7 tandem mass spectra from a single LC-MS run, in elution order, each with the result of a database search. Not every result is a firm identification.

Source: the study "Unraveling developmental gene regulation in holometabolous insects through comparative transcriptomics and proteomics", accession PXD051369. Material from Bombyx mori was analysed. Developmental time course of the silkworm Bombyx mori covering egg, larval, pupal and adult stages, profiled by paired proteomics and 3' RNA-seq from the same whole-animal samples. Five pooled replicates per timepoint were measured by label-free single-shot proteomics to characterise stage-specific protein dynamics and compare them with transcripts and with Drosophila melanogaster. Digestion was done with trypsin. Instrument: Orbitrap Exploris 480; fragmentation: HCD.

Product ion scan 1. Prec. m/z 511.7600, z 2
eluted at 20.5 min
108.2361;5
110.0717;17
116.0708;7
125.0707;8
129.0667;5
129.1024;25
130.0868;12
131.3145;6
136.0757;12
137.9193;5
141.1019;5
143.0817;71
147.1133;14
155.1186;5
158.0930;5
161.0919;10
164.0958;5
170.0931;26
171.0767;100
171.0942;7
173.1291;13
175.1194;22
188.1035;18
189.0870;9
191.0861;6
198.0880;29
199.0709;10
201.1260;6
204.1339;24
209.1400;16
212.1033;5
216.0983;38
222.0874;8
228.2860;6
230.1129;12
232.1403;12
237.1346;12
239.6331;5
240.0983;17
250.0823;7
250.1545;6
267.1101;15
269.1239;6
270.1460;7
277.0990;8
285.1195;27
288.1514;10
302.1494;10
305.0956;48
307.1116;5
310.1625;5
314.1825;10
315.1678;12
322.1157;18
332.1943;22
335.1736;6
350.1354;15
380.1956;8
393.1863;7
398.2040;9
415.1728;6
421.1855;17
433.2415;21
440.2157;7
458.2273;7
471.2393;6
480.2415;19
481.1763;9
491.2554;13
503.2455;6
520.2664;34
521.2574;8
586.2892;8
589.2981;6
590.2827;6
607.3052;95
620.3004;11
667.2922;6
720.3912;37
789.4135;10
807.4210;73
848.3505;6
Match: [Carbamidomethyl]-GTSLSSTQGK (0.70)
Measured neutral mass: 1021.505 Da
Ions assigned:
129.1024,y1-18
130.0868,y1-17
147.1133,y1
188.1035,a2
198.0880,b2-18
204.1339,y2
216.0983,b2
285.1195,b3-18
314.1825,y3-18
315.1678,y3-17
332.1943,y3
398.2040,b4-18
433.2415,y4
503.2455,b5
589.2981,y6-18
590.2827,b6
607.3052,y6
720.3912,y7
789.4135,y8-18
807.4210,y8

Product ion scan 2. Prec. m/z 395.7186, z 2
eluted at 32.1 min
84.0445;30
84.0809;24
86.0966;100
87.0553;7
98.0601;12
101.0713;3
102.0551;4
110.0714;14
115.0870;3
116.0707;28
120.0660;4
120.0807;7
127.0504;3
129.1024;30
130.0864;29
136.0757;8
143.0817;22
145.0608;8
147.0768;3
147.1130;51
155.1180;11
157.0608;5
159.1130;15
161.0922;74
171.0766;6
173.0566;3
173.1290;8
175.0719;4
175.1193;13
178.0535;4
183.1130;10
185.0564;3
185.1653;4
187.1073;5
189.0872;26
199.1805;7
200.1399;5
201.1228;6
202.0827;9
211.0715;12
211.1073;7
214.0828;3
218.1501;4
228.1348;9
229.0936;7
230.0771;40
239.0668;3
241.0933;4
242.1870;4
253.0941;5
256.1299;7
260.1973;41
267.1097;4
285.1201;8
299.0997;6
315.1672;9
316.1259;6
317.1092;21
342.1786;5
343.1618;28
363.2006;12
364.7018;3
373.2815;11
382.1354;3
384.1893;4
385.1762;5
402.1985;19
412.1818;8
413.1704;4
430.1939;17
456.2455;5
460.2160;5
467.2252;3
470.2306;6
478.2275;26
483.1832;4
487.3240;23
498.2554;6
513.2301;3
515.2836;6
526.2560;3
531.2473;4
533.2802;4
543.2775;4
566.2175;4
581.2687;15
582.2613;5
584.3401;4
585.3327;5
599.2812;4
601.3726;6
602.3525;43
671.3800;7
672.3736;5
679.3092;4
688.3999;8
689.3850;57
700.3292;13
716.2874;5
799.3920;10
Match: TSN[Deamidated]NIIK (0.95)
Mods: deamidation on N3 | Explained intensity: 50% | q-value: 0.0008 | Measured neutral mass: 789.423 Da
Ions assigned:
84.0809,imm(K-17)
86.0966,imm(L/I)
87.0553,imm(N)
129.1024,y1-18
130.0864,y1-17
147.1130,y1
161.0922,a2
171.0766,b2-18
189.0872,b2
242.1870,y2-18
260.1973,y2
299.0997,SN[Deamidated]N-18 internal
317.1092,SN[Deamidated]N internal
343.1618,N[Deamidated]NI internal
373.2815,y3
430.1939,SN[Deamidated]NI internal
456.2455,N[Deamidated]NII internal
487.3240,y4
513.2301,b5-18
531.2473,b5
602.3525,y5
671.3800,y6-18
689.3850,y6

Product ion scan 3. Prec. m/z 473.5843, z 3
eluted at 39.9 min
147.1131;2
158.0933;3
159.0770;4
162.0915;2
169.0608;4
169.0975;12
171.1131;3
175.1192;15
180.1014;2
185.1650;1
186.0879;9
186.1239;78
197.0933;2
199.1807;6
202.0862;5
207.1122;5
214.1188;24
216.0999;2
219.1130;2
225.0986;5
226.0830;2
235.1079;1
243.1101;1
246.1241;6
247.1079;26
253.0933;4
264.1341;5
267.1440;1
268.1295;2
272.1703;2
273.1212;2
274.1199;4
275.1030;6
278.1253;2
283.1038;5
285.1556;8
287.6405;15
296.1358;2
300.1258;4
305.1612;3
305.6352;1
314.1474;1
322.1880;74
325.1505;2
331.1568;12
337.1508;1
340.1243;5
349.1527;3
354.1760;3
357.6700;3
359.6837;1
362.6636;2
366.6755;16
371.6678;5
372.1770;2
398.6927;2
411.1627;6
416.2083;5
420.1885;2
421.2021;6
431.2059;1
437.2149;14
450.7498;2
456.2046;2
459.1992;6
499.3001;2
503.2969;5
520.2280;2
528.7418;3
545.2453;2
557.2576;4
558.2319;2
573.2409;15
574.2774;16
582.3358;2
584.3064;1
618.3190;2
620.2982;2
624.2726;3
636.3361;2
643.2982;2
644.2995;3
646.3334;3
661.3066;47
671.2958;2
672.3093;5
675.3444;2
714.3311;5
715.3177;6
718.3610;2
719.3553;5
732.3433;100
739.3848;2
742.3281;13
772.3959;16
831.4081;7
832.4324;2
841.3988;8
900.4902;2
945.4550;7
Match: FSQGVKPGN[Deamidated]NTIR (0.95)
Mods: deamidation on N9 | Explained intensity: 18% | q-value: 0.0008 | Measured neutral mass: 1417.731 Da
Ions assigned:
158.0933,y1-17
175.1192,y1
186.1239,y3-18(2+)
207.1122,a2
235.1079,b2
420.1885,b4
450.7498,y8(2+)
503.2969,y4
584.3064,y11-17(2+)
618.3190,y5
636.3361,y12(2+)
675.3444,y6
772.3959,y7
900.4902,y8

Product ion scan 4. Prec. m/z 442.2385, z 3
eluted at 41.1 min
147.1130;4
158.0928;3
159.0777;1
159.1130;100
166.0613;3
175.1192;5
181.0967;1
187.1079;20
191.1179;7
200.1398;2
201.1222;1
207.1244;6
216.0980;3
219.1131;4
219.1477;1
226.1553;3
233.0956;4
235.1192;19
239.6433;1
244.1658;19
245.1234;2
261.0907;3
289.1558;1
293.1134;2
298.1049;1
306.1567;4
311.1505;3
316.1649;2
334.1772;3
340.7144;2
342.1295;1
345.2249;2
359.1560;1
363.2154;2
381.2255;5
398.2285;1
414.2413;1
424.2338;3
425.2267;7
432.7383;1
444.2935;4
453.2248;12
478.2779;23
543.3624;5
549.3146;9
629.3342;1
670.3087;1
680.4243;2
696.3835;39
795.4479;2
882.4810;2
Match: not identified
Measured neutral mass: 1323.694 Da

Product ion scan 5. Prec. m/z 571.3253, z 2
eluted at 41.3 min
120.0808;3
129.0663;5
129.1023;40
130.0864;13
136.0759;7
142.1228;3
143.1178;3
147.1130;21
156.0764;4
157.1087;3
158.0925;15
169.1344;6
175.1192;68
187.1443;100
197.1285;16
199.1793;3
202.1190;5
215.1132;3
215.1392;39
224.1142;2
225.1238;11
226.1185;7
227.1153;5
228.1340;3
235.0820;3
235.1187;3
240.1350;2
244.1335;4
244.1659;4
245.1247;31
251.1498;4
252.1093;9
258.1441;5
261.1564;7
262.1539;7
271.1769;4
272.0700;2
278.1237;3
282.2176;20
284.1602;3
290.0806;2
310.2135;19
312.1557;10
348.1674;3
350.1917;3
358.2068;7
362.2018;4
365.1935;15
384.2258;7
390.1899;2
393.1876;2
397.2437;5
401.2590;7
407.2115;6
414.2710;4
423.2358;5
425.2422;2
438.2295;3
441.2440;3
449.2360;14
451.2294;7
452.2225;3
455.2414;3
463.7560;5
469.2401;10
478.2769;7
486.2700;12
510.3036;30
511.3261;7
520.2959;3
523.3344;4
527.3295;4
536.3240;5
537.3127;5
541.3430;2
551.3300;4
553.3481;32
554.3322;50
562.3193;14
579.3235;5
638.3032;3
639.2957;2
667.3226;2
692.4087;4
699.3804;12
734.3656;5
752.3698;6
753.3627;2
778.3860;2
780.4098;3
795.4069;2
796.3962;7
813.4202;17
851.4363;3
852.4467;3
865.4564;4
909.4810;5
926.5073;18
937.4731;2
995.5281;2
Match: TLINHLSTNK selected as M+1 (0.99)
Mods: none | Explained intensity: 44% | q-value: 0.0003 | Measured neutral mass: 1140.636 Da (M+1 peak)
Ions assigned:
129.1023,y1-18
130.0864,y1-17
147.1130,y1
187.1443,a2
197.1285,b2-18
215.1392,b2
244.1335,y2-17
261.1564,y2
310.2135,b3-18
350.1917,y6(2+)
362.2018,y3
365.1935,INH internal
407.2115,y7(2+)
425.2422,b4-17
449.2360,y4
452.2225,NHLS internal
455.2414,y8-17(2+)
463.7560,y8(2+)
478.2769,LINH internal
520.2959,y9(2+)
551.3300,a5
562.3193,y5
579.3235,b5
692.4087,b6
699.3804,y6
795.4069,y7-18
796.3962,y7-17
813.4202,y7
909.4810,y8-17
926.5073,y8

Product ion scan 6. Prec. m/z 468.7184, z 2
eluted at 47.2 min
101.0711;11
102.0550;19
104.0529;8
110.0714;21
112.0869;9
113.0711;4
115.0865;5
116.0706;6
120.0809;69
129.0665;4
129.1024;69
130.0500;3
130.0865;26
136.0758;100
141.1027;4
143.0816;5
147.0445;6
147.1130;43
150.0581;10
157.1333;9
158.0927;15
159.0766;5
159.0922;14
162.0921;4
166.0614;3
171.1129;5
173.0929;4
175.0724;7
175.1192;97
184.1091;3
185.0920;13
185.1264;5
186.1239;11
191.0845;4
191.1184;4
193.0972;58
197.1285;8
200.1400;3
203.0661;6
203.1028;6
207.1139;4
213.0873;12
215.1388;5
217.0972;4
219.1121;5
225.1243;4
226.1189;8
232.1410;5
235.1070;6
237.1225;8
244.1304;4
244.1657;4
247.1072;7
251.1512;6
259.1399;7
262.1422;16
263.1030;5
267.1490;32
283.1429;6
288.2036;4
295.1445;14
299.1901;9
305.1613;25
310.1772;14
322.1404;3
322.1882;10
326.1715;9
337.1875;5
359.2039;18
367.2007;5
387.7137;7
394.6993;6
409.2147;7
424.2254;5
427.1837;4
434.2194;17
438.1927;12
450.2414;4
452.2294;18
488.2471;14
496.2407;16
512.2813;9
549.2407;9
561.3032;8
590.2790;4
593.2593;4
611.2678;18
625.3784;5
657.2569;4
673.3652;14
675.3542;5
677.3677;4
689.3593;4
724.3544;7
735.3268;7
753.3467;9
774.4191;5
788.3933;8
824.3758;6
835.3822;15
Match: TE[Dehydrated]IDSFDK (0.70); T[Dehydrated]EIDSFDK (0.20)
Same sequence; the site is what is uncertain.
Measured neutral mass: 935.422 Da
Ions assigned (best match):
120.0809,imm(F)
129.1024,y1-18
130.0865,y1-17
147.1130,y1
185.0920,a2
213.0873,b2
244.1304,y2-18
262.1422,y2
326.1715,b3
427.1837,E[Dehydrated]IDS internal
496.2407,y4
593.2593,y5-18
611.2678,y5
724.3544,y6
835.3822,y7

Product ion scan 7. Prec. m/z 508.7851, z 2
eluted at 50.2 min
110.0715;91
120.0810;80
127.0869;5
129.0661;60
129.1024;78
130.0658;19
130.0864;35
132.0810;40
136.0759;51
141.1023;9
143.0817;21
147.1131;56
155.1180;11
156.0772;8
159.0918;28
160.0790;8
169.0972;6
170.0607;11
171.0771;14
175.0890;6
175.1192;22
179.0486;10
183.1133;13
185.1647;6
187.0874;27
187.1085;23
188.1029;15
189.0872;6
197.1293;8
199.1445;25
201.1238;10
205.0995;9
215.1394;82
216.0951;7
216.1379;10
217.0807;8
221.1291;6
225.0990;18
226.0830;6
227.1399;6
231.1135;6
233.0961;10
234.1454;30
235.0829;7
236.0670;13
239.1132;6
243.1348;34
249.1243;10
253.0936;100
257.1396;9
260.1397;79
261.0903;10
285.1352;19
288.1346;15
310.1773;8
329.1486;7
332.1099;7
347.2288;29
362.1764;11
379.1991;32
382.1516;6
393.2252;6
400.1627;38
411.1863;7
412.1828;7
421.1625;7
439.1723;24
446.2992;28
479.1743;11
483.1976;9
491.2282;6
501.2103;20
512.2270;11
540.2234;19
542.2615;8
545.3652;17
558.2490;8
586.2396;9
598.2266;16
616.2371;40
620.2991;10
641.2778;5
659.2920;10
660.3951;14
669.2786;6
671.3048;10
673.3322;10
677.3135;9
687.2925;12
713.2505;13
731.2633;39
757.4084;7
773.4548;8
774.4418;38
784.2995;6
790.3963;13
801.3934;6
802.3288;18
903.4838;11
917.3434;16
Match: LENN[Deamidated]VVLSK (0.98)
Mods: deamidation on N4 | Explained intensity: 24% | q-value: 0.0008 | Measured neutral mass: 1015.556 Da
Ions assigned:
129.1024,y1-18
130.0864,y1-17
147.1131,y1
215.1394,a2
216.1379,y2-18
234.1454,y2
243.1348,b2
347.2288,y3
446.2992,y4
545.3652,y5
660.3951,y6
757.4084,y7-17
774.4418,y7
903.4838,y8